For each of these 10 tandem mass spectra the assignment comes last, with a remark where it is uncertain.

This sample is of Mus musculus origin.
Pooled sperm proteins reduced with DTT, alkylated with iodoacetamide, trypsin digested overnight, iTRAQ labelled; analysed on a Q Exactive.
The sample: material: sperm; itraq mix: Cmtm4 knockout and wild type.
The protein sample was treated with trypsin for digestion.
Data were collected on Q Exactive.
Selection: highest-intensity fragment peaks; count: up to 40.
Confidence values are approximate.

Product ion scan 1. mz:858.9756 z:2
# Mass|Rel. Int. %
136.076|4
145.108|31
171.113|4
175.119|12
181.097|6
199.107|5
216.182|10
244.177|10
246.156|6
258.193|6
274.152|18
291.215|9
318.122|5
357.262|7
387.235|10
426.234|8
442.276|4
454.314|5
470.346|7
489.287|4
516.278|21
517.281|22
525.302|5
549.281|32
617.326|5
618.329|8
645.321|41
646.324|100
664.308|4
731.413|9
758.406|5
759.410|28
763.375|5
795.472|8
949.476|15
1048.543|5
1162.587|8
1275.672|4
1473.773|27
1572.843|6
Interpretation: [+144.1021]-VPTLNVSVVDLTC[+57.0215]R (prob. 75%)
Peak assignments:
ion	m/z
y1	175.119
y4	549.281
y5	664.308
y6	763.375
y8	949.476
y9	1048.543
y10	1162.587
y11	1275.672
y13	1473.773
b1	244.177
b3	442.276
y2-NH3	318.122
a1	216.182
internal PTLN	426.234
internal PTLNV	525.302
cleaved tag	145.108

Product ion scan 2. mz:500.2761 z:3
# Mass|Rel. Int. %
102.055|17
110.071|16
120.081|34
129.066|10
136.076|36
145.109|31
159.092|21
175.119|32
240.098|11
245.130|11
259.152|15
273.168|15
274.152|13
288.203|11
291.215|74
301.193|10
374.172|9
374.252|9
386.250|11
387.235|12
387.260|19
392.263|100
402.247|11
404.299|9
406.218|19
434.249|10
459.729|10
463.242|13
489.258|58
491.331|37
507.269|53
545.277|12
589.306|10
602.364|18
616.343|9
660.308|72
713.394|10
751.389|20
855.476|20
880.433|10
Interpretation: [+144.1021]-NFTPFEQVTK[+144.1021] (prob. 99%)
Molecular formula: C64[13C]6H107N15[15N]2O19
Peak assignments:
ion	m/z
y1	291.215
y2	392.263
y3	491.331
b1	259.152
b2	406.218
b3	507.269
b5	751.389
b6	880.433
y2-H2O	374.252
y4-NH3	602.364
y4-H2O++	301.193
b3-H2O	489.258
internal PF	245.130
internal PFE	374.172
immonium E	102.055
immonium F	120.081
cleaved tag	145.109

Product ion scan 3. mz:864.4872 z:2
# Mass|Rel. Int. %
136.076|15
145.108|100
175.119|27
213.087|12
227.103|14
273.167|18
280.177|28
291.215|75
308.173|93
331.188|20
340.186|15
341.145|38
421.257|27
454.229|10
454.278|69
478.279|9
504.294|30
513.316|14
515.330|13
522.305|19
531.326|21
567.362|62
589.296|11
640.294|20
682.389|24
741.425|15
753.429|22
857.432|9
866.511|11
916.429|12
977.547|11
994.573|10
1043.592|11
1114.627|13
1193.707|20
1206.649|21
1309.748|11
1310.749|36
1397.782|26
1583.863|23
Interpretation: [+144.1021]-WSPVASTLPELVQR via the M+1 peak (prob. 85%)
Molecular formula: C76[13C]3H127N20[15N]O22
Peak assignments:
ion	m/z
y1	175.119
y4	515.330
y6	741.425
y8++	478.279
y12	1309.748
b1	331.188
cleaved tag	145.108
y12 iso1	1310.749

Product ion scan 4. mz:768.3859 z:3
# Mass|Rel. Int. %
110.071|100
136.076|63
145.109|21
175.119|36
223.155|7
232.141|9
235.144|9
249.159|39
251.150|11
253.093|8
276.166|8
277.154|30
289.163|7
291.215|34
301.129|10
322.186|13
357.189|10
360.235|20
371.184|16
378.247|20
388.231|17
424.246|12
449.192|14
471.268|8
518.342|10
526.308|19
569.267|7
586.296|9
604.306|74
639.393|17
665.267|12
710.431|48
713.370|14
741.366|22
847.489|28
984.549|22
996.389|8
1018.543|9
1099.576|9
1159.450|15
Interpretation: [+144.1021]-SGVTDHYALDDHHALHLTR via the M+1 peak (prob. 99%)
Molecular formula: C97[13C]3H152N31[15N]O31
Peak assignments:
ion	m/z
y1	175.119
y2	276.166
y4	526.308
y5	639.393
y6	710.431
y7	847.489
y7++	424.246
y8	984.549
y9	1099.576
b1	232.141
b2	289.163
b3	388.231
b5	604.306
b6	741.366
b6++	371.184
b4-H2O	471.268
b5-H2O	586.296
a3	360.235
a6	713.370
internal LH-CO	223.155
internal LH	251.150
internal DH	253.093
internal HY	301.129
internal HAL	322.186
immonium H	110.071
immonium Y	136.076
cleaved tag	145.109

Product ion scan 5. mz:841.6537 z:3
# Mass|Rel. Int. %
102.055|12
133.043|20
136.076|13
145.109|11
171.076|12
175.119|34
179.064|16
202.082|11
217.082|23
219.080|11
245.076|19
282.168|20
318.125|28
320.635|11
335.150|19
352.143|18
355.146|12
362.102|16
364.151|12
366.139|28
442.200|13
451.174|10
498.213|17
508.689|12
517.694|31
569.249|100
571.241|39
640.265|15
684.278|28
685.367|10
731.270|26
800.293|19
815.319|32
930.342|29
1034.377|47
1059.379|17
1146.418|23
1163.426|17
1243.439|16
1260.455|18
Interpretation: [+144.1021]-HC[+57.0215]EC[+57.0215]STDEVNSEDMDAYC[+57.0215]R via the M+1 peak (prob. 99%)
Molecular formula: C94[13C]3H148N29[15N]O41S4
Peak assignments:
ion	m/z
y1	175.119
y2	335.150
y3	498.213
y4	569.249
y5	684.278
y6	815.319
y7	930.342
y8	1059.379
y9	1146.418
y10	1260.455
b1	282.168
b2	442.200
b3	571.241
b4	731.270
b4++	366.139
b7	1034.377
b7++	517.694
b8	1163.426
y2-NH3	318.125
y10-NH3	1243.439
b5-H2O	800.293
b6-H2O++	451.174
b7-H2O++	508.689
internal NS	202.082
internal TD	217.082
internal DE	245.076
internal DMD	362.102
immonium E	102.055
immonium C(cam)	133.043
immonium Y	136.076
cleaved tag	145.109

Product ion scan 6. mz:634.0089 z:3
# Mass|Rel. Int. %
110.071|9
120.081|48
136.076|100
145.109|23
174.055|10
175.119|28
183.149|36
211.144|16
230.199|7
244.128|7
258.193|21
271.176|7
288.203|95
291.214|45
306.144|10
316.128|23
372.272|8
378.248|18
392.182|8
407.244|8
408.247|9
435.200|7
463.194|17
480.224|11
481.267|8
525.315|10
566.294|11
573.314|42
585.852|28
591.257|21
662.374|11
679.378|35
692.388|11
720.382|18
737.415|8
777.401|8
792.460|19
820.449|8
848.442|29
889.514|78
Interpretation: [+144.1021]-IPW[+31.9898]FQYPIIYDIR (prob. 90%)
Molecular formula: C91[13C]3H134N19[15N]O22
Peak assignments:
ion	m/z
y1	175.119
y2	288.203
y4	566.294
y5	679.378
y6	792.460
y7	889.514
b1	258.193
b3	573.314
b4	720.382
b5	848.442
y2-NH3	271.176
a1	230.199
a4	692.388
a5	820.449
internal PI-CO	183.149
internal PI	211.144
internal PW[+31.9898]	316.128
internal IYD	392.182
internal PW[+31.9898]F	463.194
internal PW[+31.9898]FQ	591.257
immonium F	120.081
immonium Y	136.076
cleaved tag	145.109

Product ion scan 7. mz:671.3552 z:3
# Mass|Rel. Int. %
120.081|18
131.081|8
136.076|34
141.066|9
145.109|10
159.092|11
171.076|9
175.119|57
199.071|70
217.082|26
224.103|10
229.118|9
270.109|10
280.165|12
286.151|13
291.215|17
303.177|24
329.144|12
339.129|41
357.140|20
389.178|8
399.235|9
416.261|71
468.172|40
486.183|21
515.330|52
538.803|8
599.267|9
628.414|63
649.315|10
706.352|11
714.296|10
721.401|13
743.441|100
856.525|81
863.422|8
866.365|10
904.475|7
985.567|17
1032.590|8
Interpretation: [+144.1021]-AEYEGDGIPTVFVSVAGR via the M+1 peak (prob. 25%); [+144.1021]-DETNSIK[+144.1021]REEETK[+144.1021] via the M+1 peak (prob. 5%)
Peak assignments, assuming the first:
ion	m/z
y1	175.119
y3	303.177
y10	1032.590
b7	866.365
y3-NH3	286.151
immonium F	120.081
immonium Y	136.076
cleaved tag	145.109

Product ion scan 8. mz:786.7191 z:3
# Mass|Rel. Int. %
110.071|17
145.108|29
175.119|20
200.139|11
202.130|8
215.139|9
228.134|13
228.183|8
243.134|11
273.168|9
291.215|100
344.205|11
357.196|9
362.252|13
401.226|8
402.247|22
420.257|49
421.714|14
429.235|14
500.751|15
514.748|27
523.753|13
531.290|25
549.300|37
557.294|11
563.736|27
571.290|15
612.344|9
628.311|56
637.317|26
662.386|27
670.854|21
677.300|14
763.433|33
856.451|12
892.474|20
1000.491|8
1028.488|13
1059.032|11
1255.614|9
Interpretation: [+144.1021]-GAAGSRS[+79.9663]EGELNLETLEEK[+144.1021] (prob. 55%); [+144.1021]-GAAGS[+79.9663]RSEGELNLETLEEK[+144.1021] (prob. 45%)
Peak assignments, assuming the first:
ion	m/z
y1	291.215
y2	420.257
y3	549.300
y4	662.386
y5	763.433
y6	892.474
b1	202.130
b2	273.168
b3	344.205
b4	401.226
b10++	563.736
b12++	677.300
y2-H2O	402.247
y3-H2O	531.290
b7-H3PO4++	357.196
b8-H3PO4++	421.714
b10-H3PO4	1028.488
b10-H3PO4++	514.748
b11-H3PO4++	571.290
b12-H3PO4	1255.614
b12-H3PO4++	628.311
internal LN-CO	200.139
internal TL	215.139
internal LN	228.134
internal EL	243.134
cleaved tag	145.108

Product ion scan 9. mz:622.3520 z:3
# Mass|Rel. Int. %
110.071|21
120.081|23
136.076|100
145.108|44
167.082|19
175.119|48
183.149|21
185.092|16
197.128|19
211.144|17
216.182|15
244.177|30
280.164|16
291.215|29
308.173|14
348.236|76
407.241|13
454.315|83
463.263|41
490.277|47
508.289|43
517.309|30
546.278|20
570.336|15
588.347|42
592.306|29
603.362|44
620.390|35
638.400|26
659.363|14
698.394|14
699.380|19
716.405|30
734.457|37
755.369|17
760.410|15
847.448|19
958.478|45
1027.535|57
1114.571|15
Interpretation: [+144.1021]-VPLPSLSPT[-18.0106]MQAGTIAR (prob. 85%)
Molecular formula: C80[13C]3H141N22[15N]O23S
Peak assignments:
ion	m/z
y1	175.119
y5	517.309
y6	588.347
y7	716.405
y8	847.448
y10	1027.535
y11	1114.571
b1	244.177
b3	454.315
b5	638.400
y6-H2O	570.336
y7-H2O	698.394
y7-NH3	699.380
b5-H2O	620.390
a1	216.182
cleaved tag	145.108

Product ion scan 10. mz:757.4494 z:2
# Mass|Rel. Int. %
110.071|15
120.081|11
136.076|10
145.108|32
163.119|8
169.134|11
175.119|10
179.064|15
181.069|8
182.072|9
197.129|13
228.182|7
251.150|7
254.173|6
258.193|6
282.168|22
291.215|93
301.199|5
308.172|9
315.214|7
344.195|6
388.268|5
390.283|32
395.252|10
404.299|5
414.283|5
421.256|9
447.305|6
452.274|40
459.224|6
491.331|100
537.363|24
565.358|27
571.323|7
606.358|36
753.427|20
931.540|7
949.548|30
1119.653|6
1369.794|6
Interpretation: [+144.1021]-HLGLPVFN[+0.9840]TVK[+144.1021] (prob. 99%)
Molecular formula: C66[13C]6H116N16[15N]2O17
Peak assignments:
ion	m/z
y1	291.215
y2	390.283
y3	491.331
y4	606.358
y5	753.427
y7	949.548
y9	1119.653
b1	282.168
b2	395.252
b3	452.274
b4	565.358
y7-H2O	931.540
a1	254.173
a4	537.363
internal PV-CO	169.134
internal PV	197.129
internal PVF	344.195
internal PVFN[+0.9840]	459.224
immonium H	110.071
immonium F	120.081
cleaved tag	145.108